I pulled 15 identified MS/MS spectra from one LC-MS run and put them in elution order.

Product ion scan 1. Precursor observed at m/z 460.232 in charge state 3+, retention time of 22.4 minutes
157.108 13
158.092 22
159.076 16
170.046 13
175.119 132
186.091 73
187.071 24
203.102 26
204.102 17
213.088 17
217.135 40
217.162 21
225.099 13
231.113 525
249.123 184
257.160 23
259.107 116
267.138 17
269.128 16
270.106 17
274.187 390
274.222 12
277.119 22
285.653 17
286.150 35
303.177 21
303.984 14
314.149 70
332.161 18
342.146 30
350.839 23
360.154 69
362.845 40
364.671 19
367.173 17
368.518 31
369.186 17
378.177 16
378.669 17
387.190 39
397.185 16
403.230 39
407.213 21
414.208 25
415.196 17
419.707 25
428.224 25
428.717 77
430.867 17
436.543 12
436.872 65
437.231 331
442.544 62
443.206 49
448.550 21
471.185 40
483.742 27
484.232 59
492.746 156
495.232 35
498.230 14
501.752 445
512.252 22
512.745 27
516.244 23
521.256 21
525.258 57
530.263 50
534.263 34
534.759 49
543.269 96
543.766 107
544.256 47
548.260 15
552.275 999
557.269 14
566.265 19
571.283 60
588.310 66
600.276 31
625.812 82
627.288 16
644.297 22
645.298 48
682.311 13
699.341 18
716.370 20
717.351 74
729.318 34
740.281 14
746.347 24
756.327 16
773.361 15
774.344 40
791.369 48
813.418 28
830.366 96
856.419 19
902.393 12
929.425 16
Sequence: HSAAQAPGDLQGAR, probability 90%
Marked peaks: 157.108 [y1-H2O] | 158.092 [y1-NH3] | 175.119 [y1] | 225.099 [b2] | 286.150 [y3-NH3] | 303.177 [y3] | 332.161 [b7^2+] | 367.173 [b4] | 407.213 [y8^2+] | 414.208 [y4-NH3] | 495.232 [b5] | 548.260 [b6-H2O] | 566.265 [b6] | 645.298 [b7-H2O] | 699.341 [y7-NH3] | 716.370 [y7] | 813.418 [y8]

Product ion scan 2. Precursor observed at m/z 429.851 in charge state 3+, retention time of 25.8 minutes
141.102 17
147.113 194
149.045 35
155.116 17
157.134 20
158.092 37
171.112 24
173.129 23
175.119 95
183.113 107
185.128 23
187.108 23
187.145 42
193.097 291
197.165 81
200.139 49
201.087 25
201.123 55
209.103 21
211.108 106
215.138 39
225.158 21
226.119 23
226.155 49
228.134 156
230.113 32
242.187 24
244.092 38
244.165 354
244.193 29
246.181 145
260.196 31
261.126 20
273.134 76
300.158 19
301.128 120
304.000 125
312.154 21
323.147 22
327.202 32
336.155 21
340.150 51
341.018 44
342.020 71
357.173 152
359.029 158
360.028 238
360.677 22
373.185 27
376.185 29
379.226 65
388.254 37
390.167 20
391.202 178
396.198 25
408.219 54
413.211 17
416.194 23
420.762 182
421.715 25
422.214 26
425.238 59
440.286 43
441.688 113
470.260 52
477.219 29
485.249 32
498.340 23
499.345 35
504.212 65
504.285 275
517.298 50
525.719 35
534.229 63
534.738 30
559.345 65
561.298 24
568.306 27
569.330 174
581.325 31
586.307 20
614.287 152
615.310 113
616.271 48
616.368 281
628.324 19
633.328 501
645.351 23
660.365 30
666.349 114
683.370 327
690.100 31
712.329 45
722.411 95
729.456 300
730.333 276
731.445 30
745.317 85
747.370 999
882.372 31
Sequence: GYNAHEYYDR, probability 90%
Marked peaks: 158.092 [y1-NH3] | 175.119 [y1] | 193.097 [a2] | 441.688 [y6^2+] | 525.719 [y8-NH3^2+] | 534.229 [y8^2+] | 616.271 [y4] | 745.317 [y5] | 882.372 [y6]

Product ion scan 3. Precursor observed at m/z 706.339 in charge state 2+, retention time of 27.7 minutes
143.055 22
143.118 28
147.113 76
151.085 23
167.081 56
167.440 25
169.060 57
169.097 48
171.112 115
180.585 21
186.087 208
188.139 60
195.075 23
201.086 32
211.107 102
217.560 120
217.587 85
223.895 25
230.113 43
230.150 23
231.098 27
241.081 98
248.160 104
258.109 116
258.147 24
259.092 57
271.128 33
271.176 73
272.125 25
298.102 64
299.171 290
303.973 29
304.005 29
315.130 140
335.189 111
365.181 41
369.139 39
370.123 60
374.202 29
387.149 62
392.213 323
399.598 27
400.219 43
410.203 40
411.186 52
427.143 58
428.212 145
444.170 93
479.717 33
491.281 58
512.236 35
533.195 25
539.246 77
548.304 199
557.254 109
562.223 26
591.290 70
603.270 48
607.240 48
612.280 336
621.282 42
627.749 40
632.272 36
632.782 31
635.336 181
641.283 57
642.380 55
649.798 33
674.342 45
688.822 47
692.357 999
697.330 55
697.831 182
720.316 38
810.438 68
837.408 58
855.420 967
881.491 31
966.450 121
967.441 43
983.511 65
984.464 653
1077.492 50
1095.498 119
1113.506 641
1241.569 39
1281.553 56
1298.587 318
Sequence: IGQEEYGSGVGSTK, probability 99%
Marked peaks: 143.118 [a2] | 147.113 [y1] | 171.112 [b2] | 186.087 [int GQ] | 230.113 [int QE-CO] | 230.150 [y2-H2O] | 231.098 [int EE-CO] | 241.081 [int EE-H2O] | 248.160 [y2] | 258.109 [int QE] | 259.092 [int EE] | 271.176 [a3] | 299.171 [b3] | 315.130 [int GQE] | 335.189 [y3] | 369.139 [int QEE-H2O] | 374.202 [y4-H2O] | 387.149 [int QEE] | 392.213 [y4] | 400.219 [a4] | 410.203 [b4-H2O] | 411.186 [b4-NH3] | 428.212 [b4] | 444.170 [int GQEE] | 491.281 [y5] | 539.246 [b5-H2O] | 548.304 [y6] | 557.254 [b5] | 612.280 [y12-H2O^2+] | 621.282 [y12^2+] | 635.336 [y7] | 641.283 [y13-NH3^2+] | 649.798 [y13^2+] | 674.342 [y8-H2O] | 692.357 [y8] | 697.330 [p-H2O^2+] | 697.831 [p-NH3^2+] | 720.316 [b6] | 837.408 [y9-H2O] | 855.420 [y9] | 966.450 [y10-H2O] | 967.441 [y10-NH3] | 984.464 [y10] | 1077.492 [b11] | 1095.498 [y11-H2O] | 1113.506 [y11] | 1241.569 [y12] | 1281.553 [y13-NH3] | 1298.587 [y13]

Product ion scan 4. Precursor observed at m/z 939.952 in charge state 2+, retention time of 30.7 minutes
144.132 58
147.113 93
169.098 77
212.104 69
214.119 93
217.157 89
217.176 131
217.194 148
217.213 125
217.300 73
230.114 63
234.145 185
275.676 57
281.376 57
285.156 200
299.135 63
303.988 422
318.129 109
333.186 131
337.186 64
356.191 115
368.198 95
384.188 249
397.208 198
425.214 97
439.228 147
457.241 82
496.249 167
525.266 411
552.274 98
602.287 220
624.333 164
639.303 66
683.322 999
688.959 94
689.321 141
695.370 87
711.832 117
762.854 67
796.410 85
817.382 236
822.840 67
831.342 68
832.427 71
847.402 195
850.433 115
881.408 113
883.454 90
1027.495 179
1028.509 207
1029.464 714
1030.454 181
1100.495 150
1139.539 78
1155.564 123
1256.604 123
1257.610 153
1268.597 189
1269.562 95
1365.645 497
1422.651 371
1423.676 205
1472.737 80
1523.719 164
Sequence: AAAAATGPPAAPDGASPGDSAR, probability 99%
Marked peaks: 169.098 [int PA] | 212.104 [int ATG-H2O] | 214.119 [b3] | 230.114 [int ATG] | 285.156 [b4] | 333.186 [y3] | 337.186 [int PPAA] | 356.191 [b5] | 439.228 [b6-H2O] | 457.241 [b6] | 496.249 [b7-H2O] | 602.287 [y6] | 683.322 [y15^2+] | 689.321 [y7] | 711.832 [y16^2+] | 817.382 [y9] | 832.427 [b11-H2O] | 850.433 [b11] | 1029.464 [y11] | 1100.495 [y12] | 1268.597 [y14] | 1365.645 [y15] | 1422.651 [y16] | 1523.719 [y17]

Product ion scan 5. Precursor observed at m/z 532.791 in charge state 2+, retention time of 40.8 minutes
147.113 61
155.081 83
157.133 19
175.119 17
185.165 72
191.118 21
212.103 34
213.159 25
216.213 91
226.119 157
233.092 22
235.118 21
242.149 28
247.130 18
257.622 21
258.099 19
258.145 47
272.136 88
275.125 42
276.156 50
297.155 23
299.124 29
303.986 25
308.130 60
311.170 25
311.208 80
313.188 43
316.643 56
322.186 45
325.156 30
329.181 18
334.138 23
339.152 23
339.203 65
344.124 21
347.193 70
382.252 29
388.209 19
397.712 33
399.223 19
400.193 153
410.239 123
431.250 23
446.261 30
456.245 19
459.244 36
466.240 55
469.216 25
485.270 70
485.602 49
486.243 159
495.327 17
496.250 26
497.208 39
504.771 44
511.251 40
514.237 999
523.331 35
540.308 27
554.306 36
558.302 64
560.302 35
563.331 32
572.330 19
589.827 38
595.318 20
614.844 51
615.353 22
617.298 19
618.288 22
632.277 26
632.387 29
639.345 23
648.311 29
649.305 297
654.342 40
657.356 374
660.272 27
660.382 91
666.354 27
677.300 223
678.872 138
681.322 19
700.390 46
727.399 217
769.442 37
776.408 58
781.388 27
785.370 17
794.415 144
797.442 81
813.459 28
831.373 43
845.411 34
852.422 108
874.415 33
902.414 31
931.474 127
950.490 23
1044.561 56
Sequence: LVADAVAYSR, probability 90%
Marked peaks: 175.119 [y1] | 185.165 [a2] | 213.159 [b2] | 399.223 [b4] | 496.250 [y4] | 595.318 [y5] | 666.354 [y6] | 781.388 [y7] | 852.422 [y8]
Further peaks fit a co-eluting peptide: RDQNYPGAIAIHHPNVAEK, charge 4, m/z 533.28; its peaks: 147.113 [y1] | 272.136 [b2] | 276.156 [y2] | 347.193 [y3] | 400.193 [b3] | 446.261 [y4] | 514.237 [b4] | 560.302 [y5] | 657.356 [y6] | 677.300 [b5] | 794.415 [y7] | 831.373 [b7] | 902.414 [b8] | 931.474 [y8] | 1044.561 [y9]

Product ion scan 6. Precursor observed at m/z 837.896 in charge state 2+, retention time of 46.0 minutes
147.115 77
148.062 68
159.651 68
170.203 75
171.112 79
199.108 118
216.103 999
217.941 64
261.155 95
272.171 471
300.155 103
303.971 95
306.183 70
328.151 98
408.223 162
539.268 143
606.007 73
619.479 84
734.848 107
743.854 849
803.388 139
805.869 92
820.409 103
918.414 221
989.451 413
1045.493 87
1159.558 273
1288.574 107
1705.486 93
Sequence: TSPTEGLADNANDLEK, probability 90%
Marked peaks: 147.115 [y1] | 300.155 [int EGL] | 328.151 [int PTE] | 734.848 [y14-H2O^2+] | 743.854 [y14^2+] | 803.388 [y7] | 918.414 [y8] | 989.451 [y9] | 1159.558 [y11]

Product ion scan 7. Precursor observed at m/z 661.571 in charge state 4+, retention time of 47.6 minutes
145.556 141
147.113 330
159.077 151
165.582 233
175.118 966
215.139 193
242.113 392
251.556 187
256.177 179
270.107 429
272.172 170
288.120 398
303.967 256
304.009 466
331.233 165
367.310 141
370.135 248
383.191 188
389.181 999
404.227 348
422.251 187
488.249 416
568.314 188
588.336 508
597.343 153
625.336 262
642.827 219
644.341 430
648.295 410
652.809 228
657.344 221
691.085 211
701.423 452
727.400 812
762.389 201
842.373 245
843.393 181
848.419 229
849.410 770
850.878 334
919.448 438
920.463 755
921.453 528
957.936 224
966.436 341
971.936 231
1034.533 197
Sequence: RVPSQGSTEDDRQDENQIEQALK, probability 90%
Marked peaks: 147.113 [y1] | 256.177 [b2] | 331.233 [y3] | 422.251 [b4-H2O] | 568.314 [b5] | 588.336 [y5] | 625.336 [b6] | 648.295 [b17^3+] | 701.423 [y6] | 842.373 [b15-NH3^2+] | 850.878 [b15^2+] | 957.936 [y16-NH3^2+] | 966.436 [y16^2+] | 971.936 [b17^2+]

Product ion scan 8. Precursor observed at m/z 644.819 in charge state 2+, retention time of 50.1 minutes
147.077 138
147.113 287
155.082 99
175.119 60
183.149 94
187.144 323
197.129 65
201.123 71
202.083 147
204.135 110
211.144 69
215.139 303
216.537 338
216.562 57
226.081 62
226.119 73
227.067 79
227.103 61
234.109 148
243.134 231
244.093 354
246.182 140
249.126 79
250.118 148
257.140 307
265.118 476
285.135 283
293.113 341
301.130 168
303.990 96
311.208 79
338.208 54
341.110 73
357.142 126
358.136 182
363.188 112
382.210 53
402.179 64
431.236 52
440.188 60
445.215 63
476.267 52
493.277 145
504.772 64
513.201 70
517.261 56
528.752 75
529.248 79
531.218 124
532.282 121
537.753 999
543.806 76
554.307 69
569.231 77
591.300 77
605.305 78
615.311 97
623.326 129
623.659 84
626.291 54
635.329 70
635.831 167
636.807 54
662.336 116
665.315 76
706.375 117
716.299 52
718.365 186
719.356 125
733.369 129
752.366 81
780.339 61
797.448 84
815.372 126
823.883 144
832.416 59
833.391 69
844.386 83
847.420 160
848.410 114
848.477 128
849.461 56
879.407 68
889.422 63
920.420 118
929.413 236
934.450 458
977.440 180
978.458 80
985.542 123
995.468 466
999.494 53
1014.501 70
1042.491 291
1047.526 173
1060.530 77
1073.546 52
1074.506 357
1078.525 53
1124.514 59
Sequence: TLPGSDWTANAR, probability 99%
Marked peaks: 175.119 [y1] | 187.144 [a2] | 197.129 [b2-H2O] | 215.139 [b2] | 357.142 [int PGSD] | 431.236 [y4] | 528.752 [y10-H2O^2+] | 532.282 [y5] | 537.753 [y10^2+] | 718.365 [y6] | 815.372 [y7-H2O] | 833.391 [y7] | 920.420 [y8] | 977.440 [y9] | 1074.506 [y10]
Further peaks fit a co-eluting peptide: YEFEQDLSEK, charge 2, m/z 644.29; its peaks: 147.113 [y1] | 293.113 [b2] | 363.188 [y3] | 591.300 [y5] | 719.356 [y6] | 995.468 [y8] | 1124.514 [y9]

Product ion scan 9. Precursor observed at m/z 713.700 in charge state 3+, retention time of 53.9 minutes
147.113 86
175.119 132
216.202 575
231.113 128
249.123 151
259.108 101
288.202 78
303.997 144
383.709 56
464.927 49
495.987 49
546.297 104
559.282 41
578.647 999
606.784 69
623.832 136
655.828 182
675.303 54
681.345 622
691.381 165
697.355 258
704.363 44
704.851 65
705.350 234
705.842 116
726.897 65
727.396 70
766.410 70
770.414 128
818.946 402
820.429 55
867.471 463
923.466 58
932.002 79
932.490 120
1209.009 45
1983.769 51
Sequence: EFEPPSAGATVTPRPGQEIR, probability 90%
Marked peaks: 175.119 [y1] | 249.123 [a2] | 259.108 [b2-H2O] | 288.202 [y2] | 578.647 [y17^3+] | 691.381 [y13^2+] | 726.897 [y14^2+] | 727.396 [y14^2+ 13C] | 770.414 [y15^2+] | 818.946 [y16^2+] | 867.471 [y17^2+] | 923.466 [y18-NH3^2+] | 932.002 [y18^2+]

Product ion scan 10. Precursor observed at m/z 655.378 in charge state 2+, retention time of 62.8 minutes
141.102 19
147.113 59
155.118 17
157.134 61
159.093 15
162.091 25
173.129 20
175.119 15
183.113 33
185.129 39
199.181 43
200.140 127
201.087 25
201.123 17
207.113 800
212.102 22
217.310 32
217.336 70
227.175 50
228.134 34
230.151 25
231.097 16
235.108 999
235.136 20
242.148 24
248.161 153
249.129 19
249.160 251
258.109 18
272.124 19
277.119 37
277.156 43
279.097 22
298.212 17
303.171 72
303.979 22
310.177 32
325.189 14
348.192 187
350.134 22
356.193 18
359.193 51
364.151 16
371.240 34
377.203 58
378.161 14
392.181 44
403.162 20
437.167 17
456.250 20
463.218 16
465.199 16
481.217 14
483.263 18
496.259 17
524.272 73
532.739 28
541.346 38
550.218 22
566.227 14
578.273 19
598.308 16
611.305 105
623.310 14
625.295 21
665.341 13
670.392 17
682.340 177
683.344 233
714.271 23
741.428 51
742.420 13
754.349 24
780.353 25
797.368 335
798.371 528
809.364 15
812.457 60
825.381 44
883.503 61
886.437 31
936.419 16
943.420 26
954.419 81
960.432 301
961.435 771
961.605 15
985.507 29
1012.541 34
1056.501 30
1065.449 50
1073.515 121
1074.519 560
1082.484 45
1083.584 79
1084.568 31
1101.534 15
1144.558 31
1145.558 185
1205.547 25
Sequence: ILAEAAAEGIPVR, probability 90%
Marked peaks: 175.119 [y1] | 199.181 [a2] | 227.175 [b2] | 298.212 [b3] | 371.240 [y3] | 541.346 [y5] | 670.392 [y6] | 741.428 [y7] | 812.457 [y8] | 883.503 [y9] | 1012.541 [y10] | 1083.584 [y11]
Further peaks fit a co-eluting peptide: YALYDASFETK, charge 2, m/z 654.31; its peaks: 147.113 [y1] | 235.108 [b2] | 248.161 [y2] | 348.192 [b3] | 377.203 [y3] | 524.272 [y4] | 611.305 [y5] | 682.340 [y6] | 797.368 [y7] | 960.432 [y8] | 1073.515 [y9] | 1144.558 [y10]

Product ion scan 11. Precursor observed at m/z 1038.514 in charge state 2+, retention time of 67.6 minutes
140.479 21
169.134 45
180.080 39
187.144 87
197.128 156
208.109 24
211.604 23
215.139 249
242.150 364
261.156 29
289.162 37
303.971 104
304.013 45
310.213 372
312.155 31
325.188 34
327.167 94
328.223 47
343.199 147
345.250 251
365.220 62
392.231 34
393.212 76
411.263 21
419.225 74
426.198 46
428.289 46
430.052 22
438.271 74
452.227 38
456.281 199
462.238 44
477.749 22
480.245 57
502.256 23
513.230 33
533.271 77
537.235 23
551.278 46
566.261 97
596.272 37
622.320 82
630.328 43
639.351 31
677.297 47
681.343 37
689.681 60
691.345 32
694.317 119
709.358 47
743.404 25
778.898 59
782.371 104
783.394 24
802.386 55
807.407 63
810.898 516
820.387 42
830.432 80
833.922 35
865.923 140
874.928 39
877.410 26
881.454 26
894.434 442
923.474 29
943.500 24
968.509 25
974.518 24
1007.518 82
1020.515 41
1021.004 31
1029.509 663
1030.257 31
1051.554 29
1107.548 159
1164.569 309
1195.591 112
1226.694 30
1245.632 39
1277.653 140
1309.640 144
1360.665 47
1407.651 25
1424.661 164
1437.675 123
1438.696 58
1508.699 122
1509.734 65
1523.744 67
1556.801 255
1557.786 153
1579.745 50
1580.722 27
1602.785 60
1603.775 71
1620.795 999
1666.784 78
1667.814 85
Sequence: QPALSAAC[Carbamidomethyl]LGPEVTTQYGGR, probability 99%
Marked peaks: 208.109 [b2-H2O] | 289.162 [y3] | 343.199 [int ALSA] | 392.231 [b4-H2O] | 393.212 [b4-NH3] | 452.227 [y4] | 480.245 [b5-NH3] | 551.278 [b6-NH3] | 622.320 [b7-NH3] | 630.328 [y12-H2O^2+] | 639.351 [b7] | 681.343 [y6] | 782.371 [y7] | 881.454 [y8] | 894.434 [b9-H2O] | 1029.509 [p-H2O^2+] | 1107.548 [y10] | 1164.569 [y11] | 1195.591 [b12] | 1277.653 [y12] | 1437.675 [y13] | 1508.699 [y14] | 1579.745 [y15] | 1666.784 [y16]
Further peaks fit a co-eluting peptide: LTLQPVDNSTISLQM[Oxidation]GTNK, charge 2, m/z 1038.54; its peaks: 215.139 [b2] | 261.156 [y2] | 328.223 [b3] | 419.225 [y4] | 456.281 [b4] | 566.261 [y5] | 694.317 [y6] | 807.407 [y7] | 968.509 [b9] | 1007.518 [y9] | 1309.640 [y12] | 1523.744 [y14] | 1620.795 [y15]

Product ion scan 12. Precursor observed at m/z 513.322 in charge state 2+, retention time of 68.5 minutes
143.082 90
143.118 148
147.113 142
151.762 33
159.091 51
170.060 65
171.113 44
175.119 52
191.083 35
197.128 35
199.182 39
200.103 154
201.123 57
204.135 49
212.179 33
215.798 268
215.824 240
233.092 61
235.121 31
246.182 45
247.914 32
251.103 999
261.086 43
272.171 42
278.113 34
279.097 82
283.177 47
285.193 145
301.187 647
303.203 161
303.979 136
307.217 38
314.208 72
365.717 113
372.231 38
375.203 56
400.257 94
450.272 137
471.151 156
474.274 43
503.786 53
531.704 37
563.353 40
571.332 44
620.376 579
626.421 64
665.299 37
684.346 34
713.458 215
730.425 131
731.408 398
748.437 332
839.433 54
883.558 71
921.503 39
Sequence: AAGISLIVPGK, probability 99%
Marked peaks: 143.082 [b2] | 147.113 [y1] | 200.103 [b3] | 204.135 [y2] | 283.177 [y3-H2O] | 301.187 [y3] | 314.208 [int ISL] | 400.257 [y4] | 626.421 [y6] | 713.458 [y7] | 883.558 [y9]
Further peaks fit a co-eluting peptide: DYQGLFGVK, charge 2, m/z 513.77; its peaks: 246.182 [y2] | 279.097 [b2] | 303.203 [y3] | 450.272 [y4] | 563.353 [y5] | 620.376 [y6] | 748.437 [y7]

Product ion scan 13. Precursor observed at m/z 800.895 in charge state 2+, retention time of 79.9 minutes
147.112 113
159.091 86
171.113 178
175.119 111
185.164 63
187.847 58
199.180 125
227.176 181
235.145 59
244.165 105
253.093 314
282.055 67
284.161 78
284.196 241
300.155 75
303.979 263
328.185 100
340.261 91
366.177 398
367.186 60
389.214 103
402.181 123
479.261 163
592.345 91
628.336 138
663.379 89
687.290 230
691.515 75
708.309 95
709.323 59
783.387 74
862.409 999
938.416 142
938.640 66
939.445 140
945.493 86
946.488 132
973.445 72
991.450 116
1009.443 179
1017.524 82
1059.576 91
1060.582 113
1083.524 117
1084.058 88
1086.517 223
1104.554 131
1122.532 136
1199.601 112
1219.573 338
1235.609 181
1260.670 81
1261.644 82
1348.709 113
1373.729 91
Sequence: DHLLLATMEAMNGGK, probability 90%
Marked peaks: 147.112 [y1] | 253.093 [b2] | 340.261 [int LLL] | 366.177 [b3] | 479.261 [b4] | 592.345 [b5] | 663.379 [b6] | 938.416 [y9] | 1009.443 [y10] | 1122.532 [y11] | 1235.609 [y12] | 1348.709 [y13]

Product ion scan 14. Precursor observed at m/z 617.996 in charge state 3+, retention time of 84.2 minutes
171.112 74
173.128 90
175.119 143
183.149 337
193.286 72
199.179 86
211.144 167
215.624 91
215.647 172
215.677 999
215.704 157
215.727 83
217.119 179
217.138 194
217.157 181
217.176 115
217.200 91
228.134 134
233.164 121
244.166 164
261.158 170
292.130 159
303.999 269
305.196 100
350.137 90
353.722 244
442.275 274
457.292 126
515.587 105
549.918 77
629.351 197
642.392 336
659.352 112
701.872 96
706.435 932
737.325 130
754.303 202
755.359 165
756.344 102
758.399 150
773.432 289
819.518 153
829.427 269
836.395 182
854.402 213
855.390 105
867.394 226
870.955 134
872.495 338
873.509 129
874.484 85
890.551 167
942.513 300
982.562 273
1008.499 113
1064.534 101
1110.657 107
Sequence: EHSNTANIIVMSLPVAR, probability 90%
Marked peaks: 175.119 [y1] | 442.275 [y4] | 642.392 [y6] | 754.303 [b7] | 773.432 [y7] | 867.394 [b8] | 872.495 [y8]
Further peaks fit a co-eluting peptide: IGGVQQDTILAEGLHFR, charge 3, m/z 618.67; its peaks: 171.112 [b2] | 228.134 [b3] | 629.351 [y5] | 829.427 [y7] | 942.513 [y8]

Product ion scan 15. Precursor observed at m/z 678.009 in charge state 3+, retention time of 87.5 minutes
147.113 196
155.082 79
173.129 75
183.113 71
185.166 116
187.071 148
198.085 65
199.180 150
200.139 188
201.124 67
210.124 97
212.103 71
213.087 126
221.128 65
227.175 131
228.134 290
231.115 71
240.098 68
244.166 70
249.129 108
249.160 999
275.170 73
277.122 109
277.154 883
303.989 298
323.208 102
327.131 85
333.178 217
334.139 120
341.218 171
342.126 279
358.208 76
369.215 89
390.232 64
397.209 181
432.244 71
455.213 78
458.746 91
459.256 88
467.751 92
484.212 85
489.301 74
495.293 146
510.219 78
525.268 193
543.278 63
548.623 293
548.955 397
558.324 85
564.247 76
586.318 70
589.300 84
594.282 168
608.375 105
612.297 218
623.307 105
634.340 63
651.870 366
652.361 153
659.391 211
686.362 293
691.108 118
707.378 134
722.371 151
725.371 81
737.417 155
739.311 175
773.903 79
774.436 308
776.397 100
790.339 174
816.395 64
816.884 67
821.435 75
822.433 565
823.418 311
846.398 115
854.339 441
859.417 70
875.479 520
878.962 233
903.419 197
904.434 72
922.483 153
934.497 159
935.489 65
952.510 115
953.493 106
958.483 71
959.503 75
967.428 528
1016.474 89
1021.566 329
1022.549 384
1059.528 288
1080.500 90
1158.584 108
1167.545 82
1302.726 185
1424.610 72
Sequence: QVIPGLEQSLLDM[Oxidation]C[Carbamidomethyl]VGEK, probability 99%
Marked peaks: 147.113 [y1] | 200.139 [a2] | 210.124 [b2-H2O] | 228.134 [b2] | 323.208 [b3-H2O] | 333.178 [y3] | 341.218 [b3] | 397.209 [int PGLE] | 432.244 [y4] | 484.212 [y8^2+] | 495.293 [b5] | 525.268 [int PGLEQ] | 608.375 [b6] | 612.297 [int PGLEQS] | 737.417 [b7] | 739.311 [y6] | 790.339 [y7-CH4SO] | 846.398 [y15^2+] | 854.339 [y7] | 903.419 [y8-CH4SO] | 934.497 [b9-H2O] | 935.489 [b9-NH3] | 952.510 [b9] | 967.428 [y8] | 1080.500 [y9] | 1167.545 [y10]

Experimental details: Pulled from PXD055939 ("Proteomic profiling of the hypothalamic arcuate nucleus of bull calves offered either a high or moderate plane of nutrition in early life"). The specimen is from Bos taurus. Sample conditions: material: hypothalamic arcuate nucleus. Cleavage enzyme: trypsin. Peptides were fragmented with HCD and the spectra were recorded on Q Exactive HF.